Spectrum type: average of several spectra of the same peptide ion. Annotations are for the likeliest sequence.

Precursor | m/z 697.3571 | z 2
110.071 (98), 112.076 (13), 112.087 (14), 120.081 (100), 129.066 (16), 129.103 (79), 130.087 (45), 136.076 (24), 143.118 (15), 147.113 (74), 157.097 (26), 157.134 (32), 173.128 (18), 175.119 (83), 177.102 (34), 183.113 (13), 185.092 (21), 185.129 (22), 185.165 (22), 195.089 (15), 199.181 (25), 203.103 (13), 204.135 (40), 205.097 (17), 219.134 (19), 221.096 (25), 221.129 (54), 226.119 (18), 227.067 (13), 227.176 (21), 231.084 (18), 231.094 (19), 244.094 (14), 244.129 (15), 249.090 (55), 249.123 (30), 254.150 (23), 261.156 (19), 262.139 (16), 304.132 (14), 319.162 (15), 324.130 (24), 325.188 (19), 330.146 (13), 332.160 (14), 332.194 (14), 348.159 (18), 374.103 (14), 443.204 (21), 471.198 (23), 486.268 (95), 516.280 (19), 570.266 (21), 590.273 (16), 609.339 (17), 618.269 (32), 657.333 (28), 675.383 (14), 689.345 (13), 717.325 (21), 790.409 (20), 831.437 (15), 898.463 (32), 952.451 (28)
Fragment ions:
m/z 175.119: y1
m/z 609.339: y5
m/z 952.451: y8
m/z 185.129: b2
m/z 254.150: b3-18
m/z 325.188: b4-18
m/z 157.134: a2
m/z 112.087: immonium R-17
m/z 136.076: immonium Y
Match: ALSAVNNDYSLAR, strong
Molecular formula: C59H96N18O21
Theoretical neutral mass: 1392.6997 Da
Share of listed intensity explained: 15%
Source protein: Penicillin-binding protein activator LpoA (lpoA, P45464)
Protein positions: 607-619
Species: Escherichia coli

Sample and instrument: The biological material was derived from Escherichia coli. Acquired with HCD fragmentation.